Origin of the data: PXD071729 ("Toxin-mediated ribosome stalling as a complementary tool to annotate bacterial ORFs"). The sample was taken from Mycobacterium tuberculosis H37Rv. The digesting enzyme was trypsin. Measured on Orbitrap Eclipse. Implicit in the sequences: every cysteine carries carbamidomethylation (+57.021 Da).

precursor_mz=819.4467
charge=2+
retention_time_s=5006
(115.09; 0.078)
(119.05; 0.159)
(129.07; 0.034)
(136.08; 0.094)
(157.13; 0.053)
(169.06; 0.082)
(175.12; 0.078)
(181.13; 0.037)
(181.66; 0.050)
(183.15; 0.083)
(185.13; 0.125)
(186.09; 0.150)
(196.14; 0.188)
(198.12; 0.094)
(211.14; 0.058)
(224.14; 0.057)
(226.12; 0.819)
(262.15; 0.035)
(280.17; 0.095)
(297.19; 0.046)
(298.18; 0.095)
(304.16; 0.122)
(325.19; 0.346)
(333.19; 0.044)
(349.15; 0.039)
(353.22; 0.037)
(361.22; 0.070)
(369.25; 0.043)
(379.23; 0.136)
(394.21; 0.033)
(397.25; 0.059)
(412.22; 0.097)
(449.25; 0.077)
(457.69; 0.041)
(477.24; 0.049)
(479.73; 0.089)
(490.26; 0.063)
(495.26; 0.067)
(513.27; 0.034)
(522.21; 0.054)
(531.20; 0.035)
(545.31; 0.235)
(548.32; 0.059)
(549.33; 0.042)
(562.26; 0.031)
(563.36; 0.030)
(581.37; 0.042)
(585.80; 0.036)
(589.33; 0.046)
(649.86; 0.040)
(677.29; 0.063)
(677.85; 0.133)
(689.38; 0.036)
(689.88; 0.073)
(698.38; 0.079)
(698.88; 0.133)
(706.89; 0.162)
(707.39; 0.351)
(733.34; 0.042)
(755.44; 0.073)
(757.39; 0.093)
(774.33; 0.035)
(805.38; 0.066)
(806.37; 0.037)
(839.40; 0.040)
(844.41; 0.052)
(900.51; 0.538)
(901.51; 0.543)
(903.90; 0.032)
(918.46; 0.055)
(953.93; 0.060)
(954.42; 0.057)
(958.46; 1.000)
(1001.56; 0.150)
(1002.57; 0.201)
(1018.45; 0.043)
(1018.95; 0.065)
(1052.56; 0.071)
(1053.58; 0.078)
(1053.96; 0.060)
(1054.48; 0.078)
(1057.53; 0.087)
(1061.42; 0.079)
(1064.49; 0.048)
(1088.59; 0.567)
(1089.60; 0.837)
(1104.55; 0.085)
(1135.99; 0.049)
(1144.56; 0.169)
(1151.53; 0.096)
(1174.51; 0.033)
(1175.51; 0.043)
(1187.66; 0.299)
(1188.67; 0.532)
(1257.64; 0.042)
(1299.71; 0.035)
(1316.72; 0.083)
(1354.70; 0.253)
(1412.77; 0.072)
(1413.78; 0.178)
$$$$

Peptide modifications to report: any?
No modification to report.

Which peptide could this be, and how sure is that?
IAVPLSVPQGGVTDER (confidence 99%)

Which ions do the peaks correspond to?
a(2) (157.13); y(1) (175.12); b(2) (185.13); int. PLS-18 (280.17); int. PLS (298.18); y(2) (304.16); int. VPQ (325.19); int. VPLS (397.25); int. SVPQ (412.22); y(9)^2+ (479.73); b(6)-18 (563.36); b(6) (581.37); y(13)^2+ (677.85); y(7) (733.34); y(9) (958.46); b(11)-17 (1002.57); y(10) (1057.53); y(11) (1144.56); y(12) (1257.64); b(14)-18 (1316.72); y(13) (1354.70)
Probably co-isolated: GQYAETEEEADQWLKDNDSAR (3+), giving b(2) (186.09); y(3) (333.19); b(3) (349.15); y(5) (562.26); y(6) (677.29); y(7) (805.38); y(8) (918.46); y(9) (1104.55)